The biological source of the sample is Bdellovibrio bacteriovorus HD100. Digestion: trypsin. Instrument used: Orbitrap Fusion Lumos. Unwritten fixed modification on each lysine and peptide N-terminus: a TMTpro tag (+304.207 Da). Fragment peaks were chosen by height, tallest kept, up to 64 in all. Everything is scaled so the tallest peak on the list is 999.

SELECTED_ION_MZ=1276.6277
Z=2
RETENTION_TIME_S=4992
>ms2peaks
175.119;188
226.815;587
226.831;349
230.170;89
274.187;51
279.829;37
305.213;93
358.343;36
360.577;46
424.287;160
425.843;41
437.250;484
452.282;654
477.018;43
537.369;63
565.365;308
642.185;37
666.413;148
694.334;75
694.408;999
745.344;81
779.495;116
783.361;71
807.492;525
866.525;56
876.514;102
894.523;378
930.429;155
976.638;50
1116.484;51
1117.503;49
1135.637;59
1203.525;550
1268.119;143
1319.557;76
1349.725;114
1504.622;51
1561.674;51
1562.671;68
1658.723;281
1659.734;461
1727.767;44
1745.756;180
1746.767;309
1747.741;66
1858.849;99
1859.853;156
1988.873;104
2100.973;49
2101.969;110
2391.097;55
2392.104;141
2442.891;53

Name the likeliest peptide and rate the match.
1. FLEISPGSVDSGEFSSGDYVR [99%]

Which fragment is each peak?
694.408 = b3+; 452.282 = b1+; 1203.525 = y11+; 807.492 = b4+; 437.250 = y3+; 1659.734 = y16+ isotope; 894.523 = b5+; 1746.767 = y17+ isotope; 565.365 = b2+; 1658.723 = y16+; 175.119 = y1+; 1745.756 = y17+; 424.287 = a1+; 1859.853 = y18+ isotope; 930.429 = y8+; 666.413 = a3+; 1268.119 = precursor-NH3++; 779.495 = a4+; 1349.725 = b10+; 2101.969 = y20+ isotope; 876.514 = b5-H2O+; 1858.849 = y18+; 305.213 = tag ion; 783.361 = y7+; 1562.671 = y15+ isotope; 537.369 = a2+; 1135.637 = b8+; 866.525 = a5+; 274.187 = y2+; 1116.484 = y10+; 1561.674 = y15+; 2100.973 = y20+

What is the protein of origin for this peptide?
ABC-type organic solvent resistance transport system substrate-bindin protein (Bd3803, Q6MGW6), residues 114 to 134.

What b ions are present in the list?
b1, b2, b3, b4, b5, b8 and b10.